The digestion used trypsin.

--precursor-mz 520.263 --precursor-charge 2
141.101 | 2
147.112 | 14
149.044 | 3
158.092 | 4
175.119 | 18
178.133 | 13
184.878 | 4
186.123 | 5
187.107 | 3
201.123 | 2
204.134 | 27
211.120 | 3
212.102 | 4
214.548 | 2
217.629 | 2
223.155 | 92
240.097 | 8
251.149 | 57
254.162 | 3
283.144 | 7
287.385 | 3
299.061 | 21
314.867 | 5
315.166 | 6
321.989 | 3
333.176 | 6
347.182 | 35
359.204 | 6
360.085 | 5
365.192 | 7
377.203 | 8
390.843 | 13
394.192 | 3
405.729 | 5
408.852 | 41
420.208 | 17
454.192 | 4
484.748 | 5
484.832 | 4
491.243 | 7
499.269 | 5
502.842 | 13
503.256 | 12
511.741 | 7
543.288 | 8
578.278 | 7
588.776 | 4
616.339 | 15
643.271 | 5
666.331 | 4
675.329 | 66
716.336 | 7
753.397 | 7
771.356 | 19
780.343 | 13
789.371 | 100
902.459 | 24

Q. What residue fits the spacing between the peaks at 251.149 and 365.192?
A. Spacing 114.043 -> asparagine (N), residue mass 114.043.

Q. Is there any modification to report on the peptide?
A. No modifications to list.

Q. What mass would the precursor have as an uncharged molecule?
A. Evaluating 2 × (m/z − 1.00728) gives 1038.511 Da.

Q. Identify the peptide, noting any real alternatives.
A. {"HINPSASEGK": 0.99}

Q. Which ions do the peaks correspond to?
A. y1 147.112 | y2-H2O 186.123 | y2-NH3 187.107 | y2 204.134 | NP internal 212.102 | a2 223.155 | b2 251.149 | y3-H2O 315.166 | y3 333.176 | b3-H2O 347.182 | b3 365.192 | y4 420.208 | y5 491.243 | y6 578.278 | y7 675.329 | y8-H2O 771.356 | y8 789.371 | y9 902.459

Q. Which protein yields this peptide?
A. Uncharacterized protein (Q8LC23), residues 19 to 28; it is shared, with other genes numbering 1.

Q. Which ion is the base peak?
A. Peak at m/z 789.371, assigned y8: the last 8 residues (NPSASEGK), charge 1+.